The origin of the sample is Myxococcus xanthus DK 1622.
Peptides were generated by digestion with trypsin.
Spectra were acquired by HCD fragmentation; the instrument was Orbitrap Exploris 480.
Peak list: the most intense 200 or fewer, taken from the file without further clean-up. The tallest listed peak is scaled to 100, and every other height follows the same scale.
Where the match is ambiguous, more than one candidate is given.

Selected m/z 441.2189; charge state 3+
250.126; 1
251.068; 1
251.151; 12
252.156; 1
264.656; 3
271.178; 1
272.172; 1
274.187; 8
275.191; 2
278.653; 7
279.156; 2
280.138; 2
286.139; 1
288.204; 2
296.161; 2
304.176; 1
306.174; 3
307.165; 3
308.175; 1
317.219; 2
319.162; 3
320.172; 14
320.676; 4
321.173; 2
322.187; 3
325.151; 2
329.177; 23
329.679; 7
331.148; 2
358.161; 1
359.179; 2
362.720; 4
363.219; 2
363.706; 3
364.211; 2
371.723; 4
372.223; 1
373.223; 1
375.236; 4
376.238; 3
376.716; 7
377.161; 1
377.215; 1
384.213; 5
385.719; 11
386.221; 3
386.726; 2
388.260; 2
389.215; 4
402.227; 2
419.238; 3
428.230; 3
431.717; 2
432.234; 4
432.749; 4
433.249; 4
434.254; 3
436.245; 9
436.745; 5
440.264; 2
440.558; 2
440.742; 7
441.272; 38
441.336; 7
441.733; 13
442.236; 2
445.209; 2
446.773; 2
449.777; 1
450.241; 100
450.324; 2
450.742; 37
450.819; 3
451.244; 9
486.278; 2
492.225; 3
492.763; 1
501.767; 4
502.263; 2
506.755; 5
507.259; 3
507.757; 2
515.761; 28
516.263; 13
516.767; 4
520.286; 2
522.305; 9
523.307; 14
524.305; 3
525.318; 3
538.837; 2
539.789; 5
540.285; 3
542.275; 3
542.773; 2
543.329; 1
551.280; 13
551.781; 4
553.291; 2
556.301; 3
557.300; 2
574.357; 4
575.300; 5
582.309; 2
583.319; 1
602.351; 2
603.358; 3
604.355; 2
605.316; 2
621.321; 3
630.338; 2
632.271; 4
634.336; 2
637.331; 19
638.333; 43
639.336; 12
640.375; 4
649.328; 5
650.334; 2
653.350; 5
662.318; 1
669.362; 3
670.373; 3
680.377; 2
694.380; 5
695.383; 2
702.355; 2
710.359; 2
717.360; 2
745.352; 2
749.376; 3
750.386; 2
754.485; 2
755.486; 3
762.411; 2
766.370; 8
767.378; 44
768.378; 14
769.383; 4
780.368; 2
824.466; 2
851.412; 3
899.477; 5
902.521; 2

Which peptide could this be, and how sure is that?
HIAPHTLEMAAM
How sure: very high, 99%
Lower-ranked matches: nothing close

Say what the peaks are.
450.241  b8++
450.742  b8++ M+1
515.761  b9++
329.177  b6++
320.172  b6-H2O++
551.280  b10++
516.263  b9++ M+1
251.151  b2
385.719  b7++
451.244  b8++ M+2
278.653  b5++
329.679  b6++ M+1
376.716  b7-H2O++
899.477  b8
506.755  b9-H2O++
551.781  b10++ M+1
516.767  b9++ M+2
320.676  b6-H2O++ M+1
386.221  b7++ M+1
556.301  b5
419.238  b4
322.187  b3
507.259  b9-H2O++ M+1
542.275  b10-H2O++
279.156  b5++ M+1
445.209  internal-LEMA
386.726  b7++ M+2
557.300  b5 M+1
507.757  b9-H2O++ M+2
542.773  b10-H2O++ M+1
304.176  b3-H2O
377.215  b7-H2O++ M+1
252.156  b2 M+1

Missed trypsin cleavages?
None were missed.

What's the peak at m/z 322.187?
The peak at m/z 322.187 is assigned to b3, which represents the first 3 residues (HIA), charge 1+.